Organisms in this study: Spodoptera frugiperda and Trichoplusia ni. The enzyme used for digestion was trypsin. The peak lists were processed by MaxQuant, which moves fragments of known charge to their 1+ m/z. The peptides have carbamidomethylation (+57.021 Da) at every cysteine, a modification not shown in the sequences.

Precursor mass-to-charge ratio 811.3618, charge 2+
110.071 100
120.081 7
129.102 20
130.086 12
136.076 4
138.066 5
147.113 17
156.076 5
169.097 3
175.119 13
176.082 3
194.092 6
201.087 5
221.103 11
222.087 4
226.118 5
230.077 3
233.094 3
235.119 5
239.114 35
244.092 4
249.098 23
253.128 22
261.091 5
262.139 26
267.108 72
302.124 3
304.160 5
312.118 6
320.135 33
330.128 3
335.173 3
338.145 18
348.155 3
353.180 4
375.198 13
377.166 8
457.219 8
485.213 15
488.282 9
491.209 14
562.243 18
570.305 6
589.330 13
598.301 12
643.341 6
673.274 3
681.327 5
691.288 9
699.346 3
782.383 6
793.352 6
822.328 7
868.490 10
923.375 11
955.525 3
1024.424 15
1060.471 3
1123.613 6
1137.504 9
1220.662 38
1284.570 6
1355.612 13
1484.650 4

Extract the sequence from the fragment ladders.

The precursor has m/z 811.3618 and charge 2+, which gives a neutral mass of 1620.709 Da.

The y series is read from the C-terminus and starts from water plus a proton (19.018):
y1 147.113: +128.095 = K
y2 262.139: +115.026 = D
y3 377.166: +115.027 = D
y4 491.209: +114.043 = N
y5 562.243: +71.034 = A
y6 691.288: +129.045 = E
y7 822.328: +131.040 = M
y8 923.375: +101.047 = T
y9 1024.424: +101.049 = T
y10 1137.504: +113.080 = L/I
y11 1284.570: +147.066 = F
y12 1355.612: +71.042 = A
y13 1484.650: +129.038 = E
The whole peptide (MH+) lies 137.07 above the last y ion, matching H

We read the b series from the N-terminus, starting from a proton (1.007):
b2 267.108: +266.101 = maybe E + H; order not shown
b3 338.145: +71.037 = A
b4 485.213: +147.068 = F
b5 598.301: +113.088 = L/I
b6 699.346: +101.045 = T
b(n) 1060.471: +361.125 = an open gap

The peptide in the match is HEAFLTTMEANDDK, at 1620.709 Da by calculation. The ladders do not distinguish L from I.

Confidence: 99%
Peak labels: [(147.11, "y1"), (262.14, "y2"), (377.17, "y3"), (491.21, "y4"), (562.24, "y5"), (691.29, "y6"), (822.33, "y7"), (923.38, "y8"), (1024.42, "y9"), (1137.50, "y10"), (1284.57, "y11"), (1355.61, "y12"), (1484.65, "y13"), (267.11, "b2"), (338.15, "b3"), (485.21, "b4"), (598.30, "b5"), (699.35, "b6"), (1060.47, "b9"), (129.10, "y1-H2O"), (130.09, "y1-NH3"), (673.27, "y6-H2O"), (249.10, "b2-H2O"), (320.14, "b3-H2O"), (782.38, "b7-H2O"), (457.22, "b8-H2O++"), (239.11, "a2"), (570.31, "a5"), (201.09, "int. EA"), (230.08, "int. ND"), (233.09, "int. TM"), (261.09, "int. ME"), (348.16, "int. EAF"), (110.07, "imm(H)"), (120.08, "imm(F)")]